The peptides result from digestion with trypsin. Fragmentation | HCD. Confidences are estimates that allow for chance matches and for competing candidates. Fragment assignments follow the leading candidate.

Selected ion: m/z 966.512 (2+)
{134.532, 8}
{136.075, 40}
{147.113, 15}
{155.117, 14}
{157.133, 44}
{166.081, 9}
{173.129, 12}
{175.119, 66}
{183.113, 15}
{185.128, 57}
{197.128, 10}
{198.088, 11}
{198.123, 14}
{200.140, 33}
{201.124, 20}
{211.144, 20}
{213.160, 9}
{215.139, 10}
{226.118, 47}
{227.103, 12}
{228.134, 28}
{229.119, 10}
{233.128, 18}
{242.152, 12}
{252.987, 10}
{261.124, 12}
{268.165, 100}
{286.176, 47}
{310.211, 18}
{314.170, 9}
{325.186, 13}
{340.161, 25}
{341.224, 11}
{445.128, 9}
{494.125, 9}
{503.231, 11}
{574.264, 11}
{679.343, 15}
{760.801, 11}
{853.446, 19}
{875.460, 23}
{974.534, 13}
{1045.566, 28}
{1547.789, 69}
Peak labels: y1 +R at 175.119 | y8 at 875.460 | y9 +V at 974.534 | y10 +A at 1045.566 | y14 at 1547.789 | b2 +AL at 185.128 | b3 +T at 286.176 | b3-H2O at 268.165 | a2 at 157.133 | TV-CO internal at 173.129 | TV-H2O internal at 183.113 | VP internal at 197.128 | PQ-CO internal at 198.123 | AK internal at 200.140 | TV internal at 201.124 | LT internal at 215.139 | PQ internal at 226.118 | LN[Deamidated] internal at 229.119 | AVA internal at 242.152 | VPQ internal at 325.186 | PQN internal at 340.161 | PQNYA internal at 574.264 | imm(Y) at 136.075
Leading candidate: ALTVPQNYAVAAKSLN[Deamidated]DR
Probability: 0.50
Neutral mass: 1931.009 Da